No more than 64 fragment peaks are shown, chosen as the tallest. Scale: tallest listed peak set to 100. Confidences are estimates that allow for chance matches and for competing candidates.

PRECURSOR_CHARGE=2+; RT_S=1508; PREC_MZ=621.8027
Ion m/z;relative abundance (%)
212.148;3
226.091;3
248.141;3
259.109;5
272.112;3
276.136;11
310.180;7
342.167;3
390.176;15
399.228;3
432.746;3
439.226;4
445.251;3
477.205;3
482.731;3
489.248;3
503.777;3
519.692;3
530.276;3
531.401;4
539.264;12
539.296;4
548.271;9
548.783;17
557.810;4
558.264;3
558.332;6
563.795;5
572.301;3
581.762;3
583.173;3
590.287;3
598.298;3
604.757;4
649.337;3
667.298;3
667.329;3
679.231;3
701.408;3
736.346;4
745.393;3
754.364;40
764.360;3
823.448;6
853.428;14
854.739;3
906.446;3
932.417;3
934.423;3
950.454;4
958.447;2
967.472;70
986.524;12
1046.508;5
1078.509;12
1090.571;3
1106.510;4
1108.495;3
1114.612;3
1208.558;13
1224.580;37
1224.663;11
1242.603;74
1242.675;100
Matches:
  FQNVSEVEYK | 99%
Modified residues: none; Elemental formula: C56H83N13O19; Share of listed intensity explained: 48%; Bond coverage: 7 of 9; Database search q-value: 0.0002; Source protein: RZ-type domain-containing protein (A0ABI0NQ81); Position in protein: 351-360; Observed mass: 1241.591 Da
Marked peaks:
m/z 248.141: a2
m/z 259.109: b2-NH3
m/z 276.136: b2
m/z 310.180: y2
m/z 390.176: b3
m/z 439.226: y3
m/z 489.248: b4
m/z 539.264: y9-H2O^2
m/z 548.271: y9^2
m/z 558.264: b5-H2O
m/z 667.329: y5
m/z 736.346: y6-H2O
m/z 754.364: y6
m/z 853.428: y7
m/z 950.454: y8-NH3
m/z 967.472: y8
m/z 1078.509: y9-NH3
m/z 1242.603: p

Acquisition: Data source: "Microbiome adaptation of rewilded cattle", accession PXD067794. Biological source: Bos taurus. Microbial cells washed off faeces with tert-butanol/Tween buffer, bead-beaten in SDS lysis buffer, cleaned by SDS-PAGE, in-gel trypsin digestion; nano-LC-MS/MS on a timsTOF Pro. Sample conditions: material: feces; setting: rewilded free-ranging herd, forest and coastal foraging; extract: microbial cell protein, in-gel tryptic digest. Protease used: trypsin. What were the spectra measured on? timsTOF Pro.